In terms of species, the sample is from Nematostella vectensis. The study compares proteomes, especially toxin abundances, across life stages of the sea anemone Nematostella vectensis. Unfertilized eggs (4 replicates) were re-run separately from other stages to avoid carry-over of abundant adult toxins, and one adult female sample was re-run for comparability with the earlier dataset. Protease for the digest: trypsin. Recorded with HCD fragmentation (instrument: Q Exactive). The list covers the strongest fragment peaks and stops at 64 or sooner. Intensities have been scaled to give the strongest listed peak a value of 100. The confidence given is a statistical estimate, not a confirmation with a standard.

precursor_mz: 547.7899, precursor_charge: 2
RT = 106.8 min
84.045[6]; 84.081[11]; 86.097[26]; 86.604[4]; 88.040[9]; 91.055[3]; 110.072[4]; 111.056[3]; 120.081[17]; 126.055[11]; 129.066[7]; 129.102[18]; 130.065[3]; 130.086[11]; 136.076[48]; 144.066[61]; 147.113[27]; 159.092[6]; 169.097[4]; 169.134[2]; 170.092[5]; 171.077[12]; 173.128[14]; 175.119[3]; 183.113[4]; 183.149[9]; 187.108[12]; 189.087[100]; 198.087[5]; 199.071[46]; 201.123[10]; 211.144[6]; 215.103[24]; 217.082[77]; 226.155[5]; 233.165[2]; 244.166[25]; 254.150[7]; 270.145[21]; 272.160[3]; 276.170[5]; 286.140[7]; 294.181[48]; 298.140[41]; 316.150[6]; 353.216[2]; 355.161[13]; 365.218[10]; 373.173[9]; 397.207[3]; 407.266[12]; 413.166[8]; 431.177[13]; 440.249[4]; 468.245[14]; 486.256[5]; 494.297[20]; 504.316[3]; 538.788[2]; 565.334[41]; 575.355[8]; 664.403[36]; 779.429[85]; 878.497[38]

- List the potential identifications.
  DTVDVASLFK - high, 99%

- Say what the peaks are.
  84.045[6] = n/a; 84.081[11] = immonium K-NH3; 86.097[26] = immonium L/I; 86.604[4] = n/a; 88.040[9] = a1; 91.055[3] = n/a; 110.072[4] = n/a; 111.056[3] = n/a; 120.081[17] = immonium F; 126.055[11] = n/a; 129.066[7] = n/a; 129.102[18] = y1-H2O; 130.065[3] = n/a; 130.086[11] = y1-NH3; 136.076[48] = n/a; 144.066[61] = n/a; 147.113[27] = y1; 159.092[6] = n/a; 169.097[4] = n/a; 169.134[2] = n/a; 170.092[5] = n/a; 171.077[12] = n/a; 173.128[14] = internal-TV-CO; 175.119[3] = n/a; 183.113[4] = internal-TV-H2O; 183.149[9] = n/a; 187.108[12] = internal-VD-CO; 189.087[100] = a2; 198.087[5] = n/a; 199.071[46] = b2-H2O; 201.123[10] = internal-TV; 211.144[6] = n/a; 215.103[24] = internal-VD; 217.082[77] = b2; 226.155[5] = n/a; 233.165[2] = n/a; 244.166[25] = n/a; 254.150[7] = internal-ASL-H2O; 270.145[21] = n/a; 272.160[3] = internal-ASL; 276.170[5] = y2-H2O; 286.140[7] = internal-DVA; 294.181[48] = y2; 298.140[41] = b3-H2O; 316.150[6] = b3; 353.216[2] = n/a; 355.161[13] = n/a; 365.218[10] = n/a; 373.173[9] = internal-DVAS; 397.207[3] = n/a; 407.266[12] = y3; 413.166[8] = b4-H2O; 431.177[13] = b4; 440.249[4] = n/a; 468.245[14] = n/a; 486.256[5] = n/a; 494.297[20] = y4; 504.316[3] = n/a; 538.788[2] = precursor-H2O++; 565.334[41] = y5; 575.355[8] = n/a; 664.403[36] = y6; 779.429[85] = y7; 878.497[38] = y8